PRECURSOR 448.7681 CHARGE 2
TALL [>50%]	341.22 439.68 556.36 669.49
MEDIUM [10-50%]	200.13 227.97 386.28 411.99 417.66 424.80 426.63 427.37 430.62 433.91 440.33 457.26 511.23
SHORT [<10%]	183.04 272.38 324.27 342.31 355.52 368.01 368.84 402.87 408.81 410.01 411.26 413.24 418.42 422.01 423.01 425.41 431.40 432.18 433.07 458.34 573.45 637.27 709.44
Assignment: NLLVAPNR (confidence 0.98)
Formula: C39H69N13O11 | Theoretical neutral mass: 895.5240 Da | Bond coverage: 4 of 7 | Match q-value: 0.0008 | Precursor neutral mass: 895.522 Da
Peaks accounted for: 556.36: y5+; 439.68: precursor-H2O++; 341.22: b3+; 669.49: y6+; 457.26: y4+; 227.97: b2+; 386.28: y3+; 200.13: a2+; 511.23: b5+; 458.34: y4+ isotope; 324.27: b3-NH3+

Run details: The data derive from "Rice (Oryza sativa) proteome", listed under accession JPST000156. The sample was taken from Oryza sativa. Recorded for this sample: material: undifferentiated cultured cells; extract: tryptic digest. Digestion protease: trypsin. Acquired on LTQ Orbitrap. Expect fragment mass errors of up to 0.5 m/z.